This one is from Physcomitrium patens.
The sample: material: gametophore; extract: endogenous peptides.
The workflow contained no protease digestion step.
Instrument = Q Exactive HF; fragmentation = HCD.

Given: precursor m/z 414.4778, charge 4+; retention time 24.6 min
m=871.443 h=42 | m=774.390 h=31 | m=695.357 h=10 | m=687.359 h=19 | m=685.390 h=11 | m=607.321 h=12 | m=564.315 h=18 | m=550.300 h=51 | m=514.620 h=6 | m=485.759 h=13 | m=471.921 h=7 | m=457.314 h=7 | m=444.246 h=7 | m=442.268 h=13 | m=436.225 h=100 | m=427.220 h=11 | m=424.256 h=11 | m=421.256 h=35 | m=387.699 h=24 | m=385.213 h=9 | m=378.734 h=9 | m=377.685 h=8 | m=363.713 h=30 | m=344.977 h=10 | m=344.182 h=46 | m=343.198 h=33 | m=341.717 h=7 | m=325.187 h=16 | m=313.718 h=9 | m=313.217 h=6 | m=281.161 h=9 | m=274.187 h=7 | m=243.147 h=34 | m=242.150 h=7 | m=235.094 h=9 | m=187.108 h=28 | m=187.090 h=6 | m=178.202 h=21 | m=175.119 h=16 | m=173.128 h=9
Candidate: [Acetyl]-AKTVKDVPSHEFVR 0.99
Modifications: acetylation on the N-terminus; Chemical formula: C74H119N21O22; Precursor mass error: -1.1 ppm; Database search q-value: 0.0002; Measured neutral mass: 1653.882 Da
Peaks accounted for:
- y1, 175.119
- y2, 274.187
- y3, 421.256
- y4, 550.300
- y5, 687.359
- y5^2+, 344.182
- y6, 774.390
- y6^2+, 387.699
- y7, 871.443
- y7^2+, 436.225
- y8^2+, 485.759
- y10^2+, 607.321
- y12^3+, 471.921
- y13^3+, 514.620
- b2, 242.150
- b3, 343.198
- b4, 442.268
- b6, 685.390
- y7-H2O^2+, 427.220
- b3-H2O, 325.187
- b4-H2O, 424.256
- int TVKD, 444.246
- int KTVK, 457.314